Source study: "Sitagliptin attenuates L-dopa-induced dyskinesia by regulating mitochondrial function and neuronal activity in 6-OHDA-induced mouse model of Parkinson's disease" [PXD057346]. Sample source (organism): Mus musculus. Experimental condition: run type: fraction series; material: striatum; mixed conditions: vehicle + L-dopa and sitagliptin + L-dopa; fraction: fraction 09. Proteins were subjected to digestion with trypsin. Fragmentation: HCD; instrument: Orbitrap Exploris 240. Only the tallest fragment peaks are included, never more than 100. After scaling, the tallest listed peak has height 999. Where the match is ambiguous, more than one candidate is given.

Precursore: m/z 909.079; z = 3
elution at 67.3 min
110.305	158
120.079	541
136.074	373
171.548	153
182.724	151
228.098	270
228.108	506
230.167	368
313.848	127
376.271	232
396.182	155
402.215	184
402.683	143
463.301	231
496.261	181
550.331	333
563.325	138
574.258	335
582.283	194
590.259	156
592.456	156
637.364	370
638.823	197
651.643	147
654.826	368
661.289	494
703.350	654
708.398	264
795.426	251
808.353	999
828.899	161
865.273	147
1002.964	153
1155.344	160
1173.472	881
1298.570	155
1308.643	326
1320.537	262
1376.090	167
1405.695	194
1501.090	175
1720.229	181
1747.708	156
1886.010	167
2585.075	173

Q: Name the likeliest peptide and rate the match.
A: [+229.1629]-GDGDSFYSDFPPGGSTNSASSSK[+229.1629] (0.99)

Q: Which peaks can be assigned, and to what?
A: 376.271 -> y1, 463.301 -> y2, 550.331 -> y3, 637.364 -> y4, 708.398 -> y5, 795.426 -> y6, 1308.643 -> y12, 654.826 -> y12(2+), 1405.695 -> y13, 703.350 -> y13(2+), 402.215 -> b2, 574.258 -> b4, 661.289 -> b5, 808.353 -> b6, 1173.472 -> b9, 1320.537 -> b10, 396.182 -> PPGGS internal, 120.079 -> imm(F), 136.074 -> imm(Y), 230.167 -> tag ion

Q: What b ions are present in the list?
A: b2, b4, b5, b6, b9 and b10.

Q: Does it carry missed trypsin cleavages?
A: Zero missed sites.

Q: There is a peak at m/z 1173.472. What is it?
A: The peak at m/z 1173.472 comes from b9, that is, the first 9 residues (GDGDSFYSD), charge 1+.